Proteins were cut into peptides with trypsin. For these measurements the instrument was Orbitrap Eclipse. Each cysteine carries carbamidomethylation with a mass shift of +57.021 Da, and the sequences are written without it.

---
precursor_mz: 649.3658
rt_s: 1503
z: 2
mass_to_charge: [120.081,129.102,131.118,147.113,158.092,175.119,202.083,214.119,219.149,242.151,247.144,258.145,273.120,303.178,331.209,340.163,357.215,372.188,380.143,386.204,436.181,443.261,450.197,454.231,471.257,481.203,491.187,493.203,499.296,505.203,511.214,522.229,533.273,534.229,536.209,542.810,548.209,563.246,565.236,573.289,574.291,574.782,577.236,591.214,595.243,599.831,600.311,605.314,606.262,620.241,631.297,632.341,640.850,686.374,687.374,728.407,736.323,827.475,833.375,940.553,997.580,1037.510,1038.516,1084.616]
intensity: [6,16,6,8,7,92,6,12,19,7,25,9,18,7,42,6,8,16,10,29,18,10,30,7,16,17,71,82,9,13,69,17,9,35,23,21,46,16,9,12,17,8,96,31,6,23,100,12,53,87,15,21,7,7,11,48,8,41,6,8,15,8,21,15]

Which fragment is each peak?
y(6) (600.31); y(1) (175.12); y(7) (728.41); y(3) (331.21); y(8) (827.48); y(12)^2+ (599.83); y(11)^2+ (542.81); int. NSGL (372.19); b(5) (471.26); y(11) (1084.62); y(10) (997.58); b(2) (214.12); a(5) (443.26); int. SGL (258.15); y(10)^2+ (499.30); y(9) (940.55); int. SGLV (357.22); y(1)-17 (158.09); b(5)-17 (454.23); parent-17^2+ (640.85); b(4)-18 (340.16)

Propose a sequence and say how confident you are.
VNSGLVKPGDVGR
Estimated confidence: firm, 99%

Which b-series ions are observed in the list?
b2 and b5.

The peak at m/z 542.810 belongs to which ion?
Peak at m/z 542.810, assigned y(11)^2+: the last 11 residues (SGLVKPGDVGR), charge 2+.

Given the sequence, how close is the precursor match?
A theoretical m/z of 649.3648 puts the error at +1.6 ppm.